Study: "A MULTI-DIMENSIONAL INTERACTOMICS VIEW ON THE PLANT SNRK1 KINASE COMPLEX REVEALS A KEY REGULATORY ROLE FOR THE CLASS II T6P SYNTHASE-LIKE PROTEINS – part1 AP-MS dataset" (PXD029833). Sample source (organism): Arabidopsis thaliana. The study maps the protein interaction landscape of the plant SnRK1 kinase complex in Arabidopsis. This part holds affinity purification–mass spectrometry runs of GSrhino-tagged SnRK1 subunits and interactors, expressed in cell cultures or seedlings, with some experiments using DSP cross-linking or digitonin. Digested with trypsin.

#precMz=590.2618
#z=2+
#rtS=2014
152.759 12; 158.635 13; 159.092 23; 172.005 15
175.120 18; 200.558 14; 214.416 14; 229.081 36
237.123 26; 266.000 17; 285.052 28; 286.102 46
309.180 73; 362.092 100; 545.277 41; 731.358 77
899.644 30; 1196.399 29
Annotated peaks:
mz,ion
175.120,y1 +R
545.277,y4 +NQQ
731.358,y5 +W
229.081,b2 +(+42.01)-AD
286.102,b3 +G
159.092,W immonium
Putative IDs:
1) (+42.01)-ADGYWNQQR (99%)
Modified residues: acetylation on the N-terminus
Calculated mass: 1178.5105 Da
Precursor mass error: -1.2 ppm